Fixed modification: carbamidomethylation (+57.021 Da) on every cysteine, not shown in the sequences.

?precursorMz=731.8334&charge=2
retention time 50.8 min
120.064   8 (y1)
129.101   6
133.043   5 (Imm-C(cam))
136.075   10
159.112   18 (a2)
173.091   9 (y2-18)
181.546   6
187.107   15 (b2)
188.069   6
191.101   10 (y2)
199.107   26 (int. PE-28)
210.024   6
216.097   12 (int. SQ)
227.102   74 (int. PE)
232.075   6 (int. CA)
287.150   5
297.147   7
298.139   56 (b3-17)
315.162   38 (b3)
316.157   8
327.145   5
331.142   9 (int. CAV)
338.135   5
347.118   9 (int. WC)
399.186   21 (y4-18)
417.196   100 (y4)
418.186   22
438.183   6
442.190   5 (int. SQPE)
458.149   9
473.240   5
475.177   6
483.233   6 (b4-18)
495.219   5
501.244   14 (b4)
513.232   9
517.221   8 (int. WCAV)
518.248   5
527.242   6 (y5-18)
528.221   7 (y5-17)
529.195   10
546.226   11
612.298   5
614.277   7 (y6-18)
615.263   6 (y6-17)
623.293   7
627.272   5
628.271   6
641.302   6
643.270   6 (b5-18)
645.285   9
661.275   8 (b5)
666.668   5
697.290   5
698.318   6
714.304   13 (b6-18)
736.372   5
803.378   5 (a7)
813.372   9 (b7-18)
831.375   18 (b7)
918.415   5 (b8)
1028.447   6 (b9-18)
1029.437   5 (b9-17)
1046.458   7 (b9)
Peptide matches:
  SVQWCAVSQPEAT: near certain
Modified residues: only the fixed ones; Formula: C62H95N17O22S; Calculated mass: 1461.6558 Da; Precursor error: -2.4 ppm; Intensity explained: 73%; Bonds covered: 9 of 12; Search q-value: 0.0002; Source protein: Lactotransferrin (LTF, P02788); Protein positions: 24-36; Organism: Homo sapiens; Observed mass: 1461.652 Da

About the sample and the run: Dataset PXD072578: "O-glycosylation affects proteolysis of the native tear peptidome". The specimen is from Homo sapiens. The sample: material: tear fluid; extract: endogenous peptides (10 kDa filtrate). Was there a digestion step? No, the peptides were measured without protease treatment. Which instrument and fragmentation? Orbitrap Eclipse and HCD.